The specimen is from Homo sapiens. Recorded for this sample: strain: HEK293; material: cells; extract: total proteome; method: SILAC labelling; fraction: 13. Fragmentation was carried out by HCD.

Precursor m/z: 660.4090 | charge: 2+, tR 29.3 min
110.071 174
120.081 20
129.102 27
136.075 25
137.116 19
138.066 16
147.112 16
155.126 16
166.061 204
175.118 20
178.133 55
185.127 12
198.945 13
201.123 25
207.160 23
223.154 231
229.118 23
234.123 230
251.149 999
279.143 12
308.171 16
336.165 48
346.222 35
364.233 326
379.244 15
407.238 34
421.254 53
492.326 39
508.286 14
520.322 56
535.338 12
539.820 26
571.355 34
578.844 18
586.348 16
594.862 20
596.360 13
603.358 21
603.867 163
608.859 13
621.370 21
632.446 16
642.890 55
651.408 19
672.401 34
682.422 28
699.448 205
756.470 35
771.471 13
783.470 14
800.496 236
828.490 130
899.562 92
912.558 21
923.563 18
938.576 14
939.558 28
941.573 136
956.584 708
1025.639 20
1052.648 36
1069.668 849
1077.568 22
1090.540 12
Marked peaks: 110.071 is imm(H) | 129.102 is y1-H2O | 147.112 is y1 | 201.123 is int(VT) | 223.154 is a2 | 251.149 is b2 | 308.171 is int(HLG) | 346.222 is b3-H2O | 364.233 is b3 | 407.238 is int(HLGV) | 421.254 is b4 | 492.326 is a5 | 520.322 is b5 | 535.338 is y10^2+ | 578.844 is b11-NH3^2+ | 594.862 is y11-H2O^2+ | 603.358 is b6-H2O | 603.867 is y11^2+ | 621.370 is b6 | 651.408 is prec-H2O^2+ | 682.422 is y6-NH3 | 699.448 is y6 | 783.470 is y7-NH3 | 800.496 is y7 | 899.562 is y8 | 938.576 is y9-H2O | 939.558 is y9-NH3 | 956.584 is y9 | 1052.648 is y10-NH3 | 1069.668 is y10
Peptide: LHLGVTPSVIRK
Match probability: 99%
Also possible: -
PTMs: none | Mass error: -3.8 ppm | Explained intensity: 77% | Source protein: Tripeptidyl-peptidase 1 (TPP1, O14773) | Protein positions: 196-207